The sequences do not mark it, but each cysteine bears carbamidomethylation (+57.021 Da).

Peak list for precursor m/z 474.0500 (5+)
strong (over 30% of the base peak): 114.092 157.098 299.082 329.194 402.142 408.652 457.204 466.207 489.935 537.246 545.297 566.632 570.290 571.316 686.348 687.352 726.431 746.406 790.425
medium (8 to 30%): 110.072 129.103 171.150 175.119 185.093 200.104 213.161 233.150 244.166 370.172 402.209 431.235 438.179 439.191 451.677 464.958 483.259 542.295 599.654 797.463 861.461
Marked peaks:
566.632,y15^3
570.290,b6
457.204,b5
790.425,y7
489.935,y13^3
726.431,y7-CH4SO
157.098,a2
439.191,b5-H2O
483.259,PASNI internal
244.166,y2
599.654,y16^3
797.463,y8-CH4SO
110.072,imm. H
129.103,y1-H2O
861.461,y8
185.093,b2
370.172,PASN internal
431.235,y8^2
542.295,a6
Best match: SPASNIVTEHKNNLASGM(+15.99)RVPK
Probability correct: 0.90
Next best: none
Formula: C99H168N32O33S | Backbone bonds with an ion: 8 of 21 | From protein: Gametocyte-specific factor 1 (GTSF1, Q8WW33) | Position in protein: 131-152 | Measured neutral mass: 2365.214 Da

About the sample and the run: Source organism: Homo sapiens. Peptides were fragmented with HCD.